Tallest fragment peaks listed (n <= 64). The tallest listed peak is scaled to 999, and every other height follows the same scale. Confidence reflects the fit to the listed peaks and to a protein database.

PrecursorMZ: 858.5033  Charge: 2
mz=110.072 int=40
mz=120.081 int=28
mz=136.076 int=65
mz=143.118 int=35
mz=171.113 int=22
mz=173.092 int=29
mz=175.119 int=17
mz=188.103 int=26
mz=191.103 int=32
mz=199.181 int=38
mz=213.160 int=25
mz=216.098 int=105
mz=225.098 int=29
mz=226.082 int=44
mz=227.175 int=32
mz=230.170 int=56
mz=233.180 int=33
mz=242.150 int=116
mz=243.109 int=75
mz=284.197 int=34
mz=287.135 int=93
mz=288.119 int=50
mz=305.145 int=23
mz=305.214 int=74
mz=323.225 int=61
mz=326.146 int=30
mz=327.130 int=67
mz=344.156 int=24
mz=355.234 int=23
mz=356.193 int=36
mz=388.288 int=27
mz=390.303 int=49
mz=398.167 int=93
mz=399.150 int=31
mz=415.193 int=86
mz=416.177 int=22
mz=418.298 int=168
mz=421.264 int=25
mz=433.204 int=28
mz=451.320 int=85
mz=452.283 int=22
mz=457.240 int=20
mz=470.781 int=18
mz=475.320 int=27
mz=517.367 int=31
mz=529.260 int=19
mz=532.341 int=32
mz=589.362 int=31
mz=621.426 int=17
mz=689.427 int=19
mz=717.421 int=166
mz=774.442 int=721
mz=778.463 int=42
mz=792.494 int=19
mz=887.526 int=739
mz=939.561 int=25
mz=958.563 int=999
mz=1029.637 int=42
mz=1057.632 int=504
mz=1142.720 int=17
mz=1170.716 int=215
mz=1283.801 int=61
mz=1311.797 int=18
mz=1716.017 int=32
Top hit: [TMTpro]-IGGGQGIAVIIQNTA
P(correct): 99%
Modifications: a TMTpro tag on the N-terminus
Calculated monoisotopic mass: 1714.9902 Da
Precursor mass error: +1.1 ppm
Matched intensity: 84%
Cleavages seen: 13 of 14
Species: Python bivittatus
Observed mass: 1714.992 Da
Cleavage: one end was not made by the enzyme
Order not shown by the fragments: T14-A15
Fragment matches:
mz=110.072 int=40 "unknown"
mz=120.081 int=28 "unknown"
mz=136.076 int=65 "unknown"
mz=143.118 int=35 "internal GI-CO"
mz=171.113 int=22 "internal GI"
mz=173.092 int=29 "y2-H2O"
mz=175.119 int=17 "unknown"
mz=188.103 int=26 "internal NT-CO"
mz=191.103 int=32 "y2"
mz=199.181 int=38 "internal II-CO"
mz=213.160 int=25 "internal VI"
mz=216.098 int=105 "internal NT"
mz=225.098 int=29 "unknown"
mz=226.082 int=44 "unknown"
mz=227.175 int=32 "internal II"
mz=230.170 int=56 "unknown"
mz=233.180 int=33 "unknown"
mz=242.150 int=116 "internal IQ"
mz=243.109 int=75 "internal QN"
mz=284.197 int=34 "internal IAV"
mz=287.135 int=93 "y3-H2O"
mz=288.119 int=50 "y3-NH3"
mz=305.145 int=23 "y3"
mz=305.214 int=74 "whole tag"
mz=323.225 int=61 "unknown"
mz=326.146 int=30 "internal QNT-H2O"
mz=327.130 int=67 "unknown"
mz=344.156 int=24 "internal QNT"
mz=355.234 int=23 "internal IIQ"
mz=356.193 int=36 "internal IQN"
mz=388.288 int=27 "unknown"
mz=390.303 int=49 "a1"
mz=398.167 int=93 "unknown"
mz=399.150 int=31 "unknown"
mz=415.193 int=86 "y4-H2O"
mz=416.177 int=22 "y4-NH3"
mz=418.298 int=168 "b1"
mz=421.264 int=25 "unknown"
mz=433.204 int=28 "y4"
mz=451.320 int=85 "unknown"
mz=452.283 int=22 "unknown"
mz=457.240 int=20 "internal IQNT"
mz=470.781 int=18 "unknown"
mz=475.320 int=27 "b2"
mz=517.367 int=31 "unknown"
mz=529.260 int=19 "y5-NH3"
mz=532.341 int=32 "b3"
mz=589.362 int=31 "b4"
mz=621.426 int=17 "unknown"
mz=689.427 int=19 "a5"
mz=717.421 int=166 "b5"
mz=774.442 int=721 "b6"
mz=778.463 int=42 "unknown"
mz=792.494 int=19 "unknown"
mz=887.526 int=739 "b7"
mz=939.561 int=25 "unknown"
mz=958.563 int=999 "b8"
mz=1029.637 int=42 "a9"
mz=1057.632 int=504 "b9"
mz=1142.720 int=17 "a10"
mz=1170.716 int=215 "b10"
mz=1283.801 int=61 "b11"
mz=1311.797 int=18 "unknown"
mz=1716.017 int=32 "unknown"

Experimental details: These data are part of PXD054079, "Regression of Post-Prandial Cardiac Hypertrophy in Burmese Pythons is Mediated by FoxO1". Sample source (organism): Python bivittatus. The sample was digested using trypsin. Data were collected on Q Exactive HF-X. Fragments with a clear isotope pattern were recalculated as singly charged ions.